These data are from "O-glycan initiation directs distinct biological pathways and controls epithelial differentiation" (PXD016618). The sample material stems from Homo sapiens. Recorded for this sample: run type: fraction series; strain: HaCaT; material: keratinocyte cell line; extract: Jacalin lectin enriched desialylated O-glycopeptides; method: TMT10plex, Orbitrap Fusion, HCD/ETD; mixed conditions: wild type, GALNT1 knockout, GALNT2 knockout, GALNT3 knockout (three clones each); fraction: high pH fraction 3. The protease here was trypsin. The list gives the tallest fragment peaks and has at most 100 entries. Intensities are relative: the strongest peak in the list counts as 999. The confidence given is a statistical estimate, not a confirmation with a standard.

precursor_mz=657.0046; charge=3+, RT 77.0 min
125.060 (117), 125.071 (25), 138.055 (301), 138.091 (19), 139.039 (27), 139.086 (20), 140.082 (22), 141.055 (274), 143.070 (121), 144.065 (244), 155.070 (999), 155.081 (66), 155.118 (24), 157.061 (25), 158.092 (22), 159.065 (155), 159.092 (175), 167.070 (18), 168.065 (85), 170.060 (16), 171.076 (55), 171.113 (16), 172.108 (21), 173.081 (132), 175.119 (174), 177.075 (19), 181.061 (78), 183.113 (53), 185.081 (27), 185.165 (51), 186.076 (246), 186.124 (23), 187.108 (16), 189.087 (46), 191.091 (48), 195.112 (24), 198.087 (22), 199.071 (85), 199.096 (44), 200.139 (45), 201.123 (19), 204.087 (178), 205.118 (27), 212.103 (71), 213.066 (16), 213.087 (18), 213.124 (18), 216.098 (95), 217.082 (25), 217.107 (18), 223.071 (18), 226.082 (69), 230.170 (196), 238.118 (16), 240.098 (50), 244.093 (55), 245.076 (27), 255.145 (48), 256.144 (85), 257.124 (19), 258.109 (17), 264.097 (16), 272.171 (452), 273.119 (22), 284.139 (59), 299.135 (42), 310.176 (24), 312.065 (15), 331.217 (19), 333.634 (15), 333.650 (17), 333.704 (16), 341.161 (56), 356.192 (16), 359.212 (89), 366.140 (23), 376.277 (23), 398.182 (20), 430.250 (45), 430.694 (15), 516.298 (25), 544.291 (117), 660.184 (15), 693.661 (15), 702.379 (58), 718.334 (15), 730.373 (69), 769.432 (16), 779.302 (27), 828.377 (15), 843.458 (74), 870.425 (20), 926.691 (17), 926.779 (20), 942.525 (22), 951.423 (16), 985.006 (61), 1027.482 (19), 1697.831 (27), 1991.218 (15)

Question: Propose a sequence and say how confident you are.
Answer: (tmt)-EANWLVAGPGAETGDPR, 99%

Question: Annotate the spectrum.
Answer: y_1-17 158.092; imm W 159.092; y_1 175.119; int. GPG 212.103; tag ion 230.170; int. GAE-18 240.098; y_2-17 255.145; int. GAE 258.109; y_2 272.171; a_1 331.217; b_1 359.212; b_2 430.250; a_3 516.298; b_3 544.291; a_4 702.379; b_4 730.373; b_5 843.458; b_6 942.525; p^2 985.006; y_11 1027.482; b_15 1697.831

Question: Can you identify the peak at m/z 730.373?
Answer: m/z 730.373 represents b_4, namely the first 4 residues (EANW), charge 1+.